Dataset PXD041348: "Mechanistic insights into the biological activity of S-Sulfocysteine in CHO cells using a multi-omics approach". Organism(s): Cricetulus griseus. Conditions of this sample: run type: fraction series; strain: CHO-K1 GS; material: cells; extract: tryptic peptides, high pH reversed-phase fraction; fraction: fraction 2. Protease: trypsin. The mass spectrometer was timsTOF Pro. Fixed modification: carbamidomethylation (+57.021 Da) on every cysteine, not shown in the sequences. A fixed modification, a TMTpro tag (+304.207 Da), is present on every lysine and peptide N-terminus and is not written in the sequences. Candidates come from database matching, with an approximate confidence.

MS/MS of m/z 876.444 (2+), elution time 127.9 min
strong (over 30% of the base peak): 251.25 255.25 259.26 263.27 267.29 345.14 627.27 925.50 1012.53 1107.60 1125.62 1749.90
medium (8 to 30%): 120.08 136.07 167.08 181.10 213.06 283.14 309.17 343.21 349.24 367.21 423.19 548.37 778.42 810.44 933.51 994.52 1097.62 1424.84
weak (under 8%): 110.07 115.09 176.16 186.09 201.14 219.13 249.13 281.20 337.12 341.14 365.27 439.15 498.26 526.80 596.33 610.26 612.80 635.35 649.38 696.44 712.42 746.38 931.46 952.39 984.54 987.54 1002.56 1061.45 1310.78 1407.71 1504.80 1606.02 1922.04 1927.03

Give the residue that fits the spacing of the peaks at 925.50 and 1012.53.
Gap of 87.03 observed, consistent with residue mass 87.03 for serine (S).

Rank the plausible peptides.
SGSLEFSIPGQPND, secure, 99%

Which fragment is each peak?
* 120.08 = Imm-F
* 283.14 = int PGQ
* 345.14 = y3
* 627.27 = y6
* 649.38 = b4
* 778.42 = b5
* 925.50 = b6
* 994.52 = b7-H2O
* 1012.53 = b7
* 1097.62 = a8
* 1107.60 = b8-H2O
* 1125.62 = b8
* 1504.80 = b12

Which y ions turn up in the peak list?
y3 and y6.

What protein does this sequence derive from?
Coatomer subunit delta (Arcn1, G3I5S7), residues 451 to 464 (other genes whose proteins hold it: 2).

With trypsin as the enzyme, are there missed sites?
None.

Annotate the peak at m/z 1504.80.
The peak at m/z 1504.80 belongs to b12, i.e. the first 12 residues (SGSLEFSIPGQP), charge 1+.